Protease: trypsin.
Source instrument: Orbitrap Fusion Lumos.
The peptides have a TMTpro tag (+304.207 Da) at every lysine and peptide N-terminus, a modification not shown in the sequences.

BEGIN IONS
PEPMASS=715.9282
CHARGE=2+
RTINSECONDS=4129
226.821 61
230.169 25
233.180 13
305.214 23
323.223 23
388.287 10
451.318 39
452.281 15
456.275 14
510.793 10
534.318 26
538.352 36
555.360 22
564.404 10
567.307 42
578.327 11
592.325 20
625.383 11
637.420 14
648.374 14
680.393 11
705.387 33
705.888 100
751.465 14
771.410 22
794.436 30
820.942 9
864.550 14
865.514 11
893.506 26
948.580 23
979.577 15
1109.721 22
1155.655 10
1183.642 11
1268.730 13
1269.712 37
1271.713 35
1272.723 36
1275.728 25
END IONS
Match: FDLNVSK
Assignment confidence: 0.99
Also possible: none found
Theoretical neutral mass: 1429.8426 Da; Error: -0.5 ppm; Matched intensity: 31%; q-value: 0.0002; Order not fixed by the main ion series: none
Fragment ions:
- 451.318: y1
- 538.352: y2
- 637.420: y3
- 751.465: y4
- 864.550: y5
- 979.577: y6
- 452.281: b1
- 567.307: b2
- 680.393: b3
- 794.436: b4
- 893.506: b5
- 865.514: a5
- 305.214: cleaved tag